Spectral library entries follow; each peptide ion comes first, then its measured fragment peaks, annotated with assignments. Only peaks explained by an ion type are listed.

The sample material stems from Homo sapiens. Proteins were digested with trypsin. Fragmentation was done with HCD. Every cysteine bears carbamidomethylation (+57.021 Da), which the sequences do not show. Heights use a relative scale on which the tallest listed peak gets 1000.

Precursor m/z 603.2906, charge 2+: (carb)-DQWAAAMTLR
  131.045 (I=53) (a1)
  143.082 (I=47) (AA internal)
  158.093 (I=39) (y1-NH3)
  159.040 (I=171) (b1)
  159.092 (I=374) (imm(W))
  175.119 (I=214) (y1)
  187.144 (I=66) (TL-CO internal)
  197.129 (I=33) (TL-H2O internal)
  214.118 (I=42) (AAA internal)
  215.139 (I=76) (TL internal)
  258.124 (I=29) (WA internal)
  259.104 (I=56) (a2)
  270.072 (I=42) (b2-NH3)
  271.176 (I=75) (y2-NH3)
  287.098 (I=405) (b2)
  288.203 (I=102) (y2)
  329.161 (I=31) (WAA internal)
  371.240 (I=35) (y3-H2O)
  372.225 (I=52) (y3-NH3)
  389.250 (I=82) (y3)
  445.184 (I=49) (a3)
  473.177 (I=106) (b3)
  515.268 (I=70) (y9-H2O 2+)
  520.291 (I=177) (y4)
  544.214 (I=71) (b4)
  591.328 (I=366) (y5)
  662.365 (I=685) (y6)
  715.390 (I=40) (y7-H2O)
  733.402 (I=1000) (y7)
  919.481 (I=482) (y8)
  1030.517 (I=54) (y9-NH3)
Assignment confidence: 99%

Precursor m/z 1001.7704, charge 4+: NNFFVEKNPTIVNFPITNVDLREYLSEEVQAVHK
  284.172 (I=98) (y2)
  359.135 (I=27) (b3-NH3)
  376.161 (I=212) (b3)
  523.229 (I=64) (b4)
  525.303 (I=27) (PTIVN internal)
  587.287 (I=119) (b10-H2O 2+)
  596.293 (I=62) (b10 2+)
  622.298 (I=49) (b5)
  640.331 (I=31) (PITNVD internal)
  643.830 (I=104) (b11-H2O 2+)
  652.836 (I=43) (b11 2+)
  702.370 (I=42) (b12 2+)
  759.392 (I=44) (b13 2+)
  780.745 (I=144) (y20 3+)
  824.419 (I=35) (b14-NH3 2+)
  829.769 (I=49) (y21 3+)
  832.926 (I=151) (b14 2+)
  850.953 (I=74) (y14 2+)
  879.437 (I=28) (b7)
  908.466 (I=27) (y15 2+)
  976.457 (I=27) (b8-NH3)
  993.480 (I=107) (b8)
  1015.023 (I=46) (y17 2+)
  1026.524 (I=50) (y9)
  1065.547 (I=142) (y18 2+)
  1122.089 (I=74) (y19 2+)
  1161.613 (I=85) (y20-H2O 2+)
  1170.614 (I=1000) (y20 2+)
  1173.569 (I=44) (b10-H2O)
  1191.580 (I=65) (b10)
  1210.306 (I=32) (y31 3+)
  1244.149 (I=161) (y21 2+)
  1292.661 (I=46) (y22-NH3 2+)
  1301.170 (I=235) (y22 2+)
  1304.665 (I=87) (b11)
  1342.193 (I=46) (y23-NH3 2+)
  1350.704 (I=146) (y23 2+)
  1403.731 (I=43) (b12)
  1407.249 (I=43) (y24 2+)
  1506.297 (I=32) (y26 2+)
  1517.776 (I=37) (b13)
  1664.845 (I=43) (b14)
  1700.900 (I=30) (y14)
Assignment confidence: 99%

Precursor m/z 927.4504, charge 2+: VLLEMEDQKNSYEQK
  101.072 (I=176) (imm(Q))
  102.055 (I=174) (imm(E))
  129.103 (I=744) (y1-H2O)
  130.086 (I=188) (y1-NH3)
  136.076 (I=303) (imm(Y))
  147.113 (I=276) (y1)
  185.165 (I=800) (a2)
  202.083 (I=42) (NS internal)
  213.160 (I=1000) (b2)
  215.139 (I=129) (LE-CO internal)
  233.094 (I=48) (EM-CO internal)
  243.134 (I=378) (LE internal)
  244.092 (I=54) (DQ internal)
  245.077 (I=69) (ED internal)
  257.161 (I=164) (y2-H2O)
  258.145 (I=311) (y2-NH3)
  261.090 (I=125) (EM internal)
  275.172 (I=167) (y2)
  326.245 (I=153) (b3)
  356.218 (I=123) (LLE internal)
  373.137 (I=43) (EDQ internal)
  386.203 (I=131) (y3-H2O)
  455.290 (I=46) (b4)
  567.279 (I=58) (y4)
  654.311 (I=66) (y5)
  768.351 (I=161) (y6)
  896.440 (I=180) (y7)
  918.456 (I=43) (precursor-H2O 2+)
  1007.491 (I=57) (y8-NH3)
  1024.509 (I=64) (y8)
  1139.522 (I=63) (y9)
  1268.560 (I=56) (y10)
  1528.646 (I=45) (y12)
Assignment confidence: 99%

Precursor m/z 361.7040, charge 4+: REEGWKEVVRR
  112.088 (I=77) (imm(R-NH3))
  157.110 (I=82) (y1-H2O)
  159.093 (I=492) (imm(W))
  175.121 (I=393) (y1)
  216.115 (I=139) (GW-CO internal)
  244.110 (I=44) (GW internal)
  258.158 (I=40) (a2)
  265.184 (I=324) (y4 2+)
  269.127 (I=59) (b2-NH3)
  286.154 (I=415) (b2)
  314.197 (I=85) (y2-NH3)
  320.701 (I=123) (y5-H2O 2+)
  324.867 (I=65) (y7 3+)
  329.706 (I=614) (y5 2+)
  343.873 (I=375) (y8 3+)
  357.202 (I=90) (precursor-H2O 4+)
  357.451 (I=116) (precursor-NH3 4+)
  385.241 (I=189) (y6-NH3 2+)
  387.202 (I=178) (a3)
  393.754 (I=1000) (y6 2+)
  397.184 (I=44) (b3-H2O)
  398.171 (I=44) (b3-NH3)
  413.266 (I=96) (y3-NH3)
  415.197 (I=390) (b3)
  423.897 (I=78) (b10 3+)
  429.900 (I=62) (y10 3+)
  444.225 (I=70) (a4)
  449.219 (I=49) (b7-H2O 2+)
  454.208 (I=40) (b4-H2O)
  455.195 (I=43) (b4-NH3)
  458.226 (I=57) (b7 2+)
  472.220 (I=429) (b4)
  484.292 (I=54) (EVVR internal)
  486.796 (I=129) (y7 2+)
  512.335 (I=77) (y4-NH3)
  515.306 (I=115) (y8 2+)
  529.362 (I=46) (y4)
  630.306 (I=197) (a5)
  641.377 (I=84) (y5-NH3)
  658.303 (I=146) (b5)
Assignment confidence: 99%

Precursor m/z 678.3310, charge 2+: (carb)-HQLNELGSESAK
  129.102 (I=1000) (y1-H2O)
  130.086 (I=318) (y1-NH3)
  147.113 (I=529) (y1)
  153.077 (I=483) (a1)
  181.072 (I=511) (b1)
  218.150 (I=286) (y2)
  292.104 (I=538) (b2-NH3)
  305.182 (I=452) (y3)
  309.131 (I=488) (b2)
  405.189 (I=258) (b3-NH3)
  416.216 (I=91) (y4-H2O)
  422.214 (I=178) (b3)
  434.224 (I=151) (y4)
  521.258 (I=93) (y5)
  578.281 (I=685) (y6)
  579.291 (I=98) (y11-H2O 2+)
  648.273 (I=204) (b5-NH3)
  691.363 (I=331) (y7)
  820.406 (I=251) (y8)
  916.445 (I=107) (y9-H2O)
  934.448 (I=598) (y9)
  1047.533 (I=559) (y10)
  1158.562 (I=186) (y11-NH3)
  1175.588 (I=196) (y11)
Assignment confidence: 99%

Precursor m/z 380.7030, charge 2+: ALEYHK
  110.072 (I=307) (imm(H))
  129.102 (I=120) (y1-H2O)
  130.087 (I=64) (y1-NH3)
  136.076 (I=12) (imm(Y))
  147.113 (I=60) (y1)
  157.134 (I=1000) (a2)
  185.129 (I=164) (b2)
  215.139 (I=76) (LE-CO internal)
  243.134 (I=36) (LE internal)
  266.161 (I=272) (y2-H2O)
  273.135 (I=46) (YH-CO internal)
  279.639 (I=10) (y4-H2O 2+)
  284.172 (I=243) (y2)
  301.130 (I=267) (YH internal)
  314.171 (I=16) (b3)
  345.184 (I=75) (y5 2+)
  412.159 (I=229) (EYH-H2O internal)
  429.225 (I=39) (y3-H2O)
  430.172 (I=343) (EYH internal)
  447.235 (I=179) (y3)
  558.267 (I=268) (y4-H2O)
  576.278 (I=278) (y4)
  689.356 (I=80) (y5)
Assignment confidence: 98%